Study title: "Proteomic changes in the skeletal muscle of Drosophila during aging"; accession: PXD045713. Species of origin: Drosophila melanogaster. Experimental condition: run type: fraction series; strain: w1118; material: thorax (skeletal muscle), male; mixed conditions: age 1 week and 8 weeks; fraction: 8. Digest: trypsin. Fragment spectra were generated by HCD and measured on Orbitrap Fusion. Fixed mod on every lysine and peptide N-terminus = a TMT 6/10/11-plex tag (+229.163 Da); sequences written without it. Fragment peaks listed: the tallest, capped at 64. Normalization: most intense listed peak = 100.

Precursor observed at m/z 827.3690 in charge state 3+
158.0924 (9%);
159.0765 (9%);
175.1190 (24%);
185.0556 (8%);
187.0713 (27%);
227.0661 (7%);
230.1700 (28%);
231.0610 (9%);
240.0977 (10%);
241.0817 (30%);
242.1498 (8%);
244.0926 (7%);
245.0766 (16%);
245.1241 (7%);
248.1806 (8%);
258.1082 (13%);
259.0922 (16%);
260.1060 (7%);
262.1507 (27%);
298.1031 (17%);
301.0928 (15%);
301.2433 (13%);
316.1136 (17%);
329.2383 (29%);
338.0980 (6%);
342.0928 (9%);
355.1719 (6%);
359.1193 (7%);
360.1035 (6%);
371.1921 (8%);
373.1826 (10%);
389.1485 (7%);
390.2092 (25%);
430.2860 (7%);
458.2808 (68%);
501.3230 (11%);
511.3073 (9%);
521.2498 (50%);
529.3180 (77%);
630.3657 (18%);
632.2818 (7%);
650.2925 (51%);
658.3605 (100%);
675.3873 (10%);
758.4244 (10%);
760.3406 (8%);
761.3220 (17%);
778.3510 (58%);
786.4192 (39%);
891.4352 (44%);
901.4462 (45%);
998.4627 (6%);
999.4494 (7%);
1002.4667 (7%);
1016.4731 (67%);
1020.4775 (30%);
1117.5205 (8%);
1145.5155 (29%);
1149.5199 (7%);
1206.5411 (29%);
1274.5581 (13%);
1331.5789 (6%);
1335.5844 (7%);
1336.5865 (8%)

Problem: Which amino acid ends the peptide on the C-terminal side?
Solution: R = arginine.

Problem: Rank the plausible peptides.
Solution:
- VEAEQDDEEGEELQEMQSR (confidence 0.99)

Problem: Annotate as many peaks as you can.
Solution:
175.1190: y1
262.1507: y2
390.2092: y3
521.2498: y4
650.2925: y5
778.3510: y6
891.4352: y7
1020.4775: y8
1149.5199: y9
1206.5411: y10
1335.5844: y11
329.2383: b1
458.2808: b2
529.3180: b3
658.3605: b4
786.4192: b5
901.4462: b6
1016.4731: b7
1145.5155: b8
1274.5581: b9
1331.5789: b10
158.0924: y1-17
245.1241: y2-17
373.1826: y3-17
632.2818: y5-18
760.3406: y6-18
761.3220: y6-17
1002.4667: y8-18
511.3073: b3-18
998.4627: b7-18
999.4494: b7-17
301.2433: a1
430.2860: a2
501.3230: a3
630.3657: a4
758.4244: a5
1117.5205: a8
159.0765: int. EG-28
187.0713: int. EG
227.0661: int. DE-18
231.0610: int. DD
240.0977: int. EQ-18
241.0817: int. EE-18
242.1498: int. LQ
244.0926: int. QD
245.0766: int. DE
258.1082: int. EQ
259.0922: int. EE
260.1060: int. MQ
298.1031: int. EEG-18
316.1136: int. EEG
342.0928: int. DDE-18
359.1193: int. QDD
360.1035: int. DDE
371.1921: int. ELQ
389.1485: int. QEM
230.1700: intact tag
1336.5865: y11 iso1

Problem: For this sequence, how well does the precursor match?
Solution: With a calculated m/z of 827.3693, the error comes to -0.3 ppm.

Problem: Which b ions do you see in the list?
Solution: b1, b2, b3, b4, b5, b6, b7, b8, b9 and b10.

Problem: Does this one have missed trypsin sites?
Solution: Missed sites: 0.